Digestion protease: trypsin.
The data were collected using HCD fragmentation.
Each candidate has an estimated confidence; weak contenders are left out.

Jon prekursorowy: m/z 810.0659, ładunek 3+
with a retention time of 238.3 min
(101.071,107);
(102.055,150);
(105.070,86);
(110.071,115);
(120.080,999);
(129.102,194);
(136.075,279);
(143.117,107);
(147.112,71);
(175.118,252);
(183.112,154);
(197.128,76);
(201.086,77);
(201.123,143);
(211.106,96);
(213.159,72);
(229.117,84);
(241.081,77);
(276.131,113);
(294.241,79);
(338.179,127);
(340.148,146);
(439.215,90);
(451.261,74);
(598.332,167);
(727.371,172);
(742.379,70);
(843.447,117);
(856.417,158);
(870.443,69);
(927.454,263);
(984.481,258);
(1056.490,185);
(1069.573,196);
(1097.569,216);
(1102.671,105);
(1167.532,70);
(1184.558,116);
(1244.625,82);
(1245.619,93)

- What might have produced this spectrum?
  (-17.03)-QVEVFRQNLFQEAEEFLYR
Assignment confidence: high

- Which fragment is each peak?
  101.071 -> immonium Q; 102.055 -> immonium E; 120.080 -> immonium F; 136.075 -> immonium Y; 175.118 -> y1; 183.112 -> a2; 201.086 -> internal-EA; 201.123 -> internal-VE-28; 211.106 -> b2; 229.117 -> internal-VE; 276.131 -> internal-FQ; 338.179 -> y2; 340.148 -> b3; 439.215 -> b4; 451.261 -> y3; 598.332 -> y4; 727.371 -> y5; 742.379 -> b6; 856.417 -> y6; 870.443 -> b7; 927.454 -> y7; 984.481 -> b8; 1056.490 -> y8; 1069.573 -> a9; 1097.569 -> b9; 1167.532 -> y9-17; 1184.558 -> y9; 1244.625 -> b10; 1245.619 -> b10 M+1